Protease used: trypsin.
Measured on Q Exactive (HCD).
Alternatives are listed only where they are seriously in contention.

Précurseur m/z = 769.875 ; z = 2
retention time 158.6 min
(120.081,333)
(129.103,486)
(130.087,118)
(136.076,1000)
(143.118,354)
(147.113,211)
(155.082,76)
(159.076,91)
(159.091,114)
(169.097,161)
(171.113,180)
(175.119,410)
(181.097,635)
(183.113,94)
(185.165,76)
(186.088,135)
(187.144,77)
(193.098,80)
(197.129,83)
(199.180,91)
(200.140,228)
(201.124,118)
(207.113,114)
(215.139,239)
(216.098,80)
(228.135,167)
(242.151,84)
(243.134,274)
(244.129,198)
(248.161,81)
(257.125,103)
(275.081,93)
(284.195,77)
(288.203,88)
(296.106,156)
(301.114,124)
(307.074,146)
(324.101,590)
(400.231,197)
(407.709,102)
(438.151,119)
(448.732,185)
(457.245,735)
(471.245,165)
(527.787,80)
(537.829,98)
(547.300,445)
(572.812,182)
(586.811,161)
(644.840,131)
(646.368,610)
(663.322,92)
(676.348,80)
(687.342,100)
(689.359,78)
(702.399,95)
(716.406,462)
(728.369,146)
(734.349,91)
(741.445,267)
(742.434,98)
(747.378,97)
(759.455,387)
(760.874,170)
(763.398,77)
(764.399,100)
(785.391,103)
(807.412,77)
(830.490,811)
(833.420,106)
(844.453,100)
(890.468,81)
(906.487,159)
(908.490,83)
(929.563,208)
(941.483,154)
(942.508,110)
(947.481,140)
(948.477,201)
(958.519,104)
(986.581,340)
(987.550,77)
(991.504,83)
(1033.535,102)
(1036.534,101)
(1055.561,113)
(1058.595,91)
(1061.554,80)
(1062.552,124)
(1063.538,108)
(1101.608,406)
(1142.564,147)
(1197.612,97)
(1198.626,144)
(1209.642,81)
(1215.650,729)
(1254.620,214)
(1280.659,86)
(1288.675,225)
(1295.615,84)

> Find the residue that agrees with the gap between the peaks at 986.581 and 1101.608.
Observed 115.027, residue mass 115.027, matched to asparagine (N) with deamidation.

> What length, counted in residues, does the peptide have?
Number of residues: 14.

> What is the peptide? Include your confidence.
YC[Carbamidomethyl]NN[Deamidated]GVALVFRPAG
ID confidence: confident, 99%

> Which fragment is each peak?
244.129: y3 | 400.231: y4 | 547.300: y5 | 646.368: y6 | 759.455: y7 | 830.490: y8 | 929.563: y9 | 986.581: y10 | 1101.608: y11 | 1215.650: y12 | 324.101: b2 | 1295.615: b11 | 1198.626: y12-NH3 | 296.106: a2 | 760.874: p-H2O 2+ | 228.135: GVA internal | 284.195: VAL internal | 120.081: imm F | 136.076: imm Y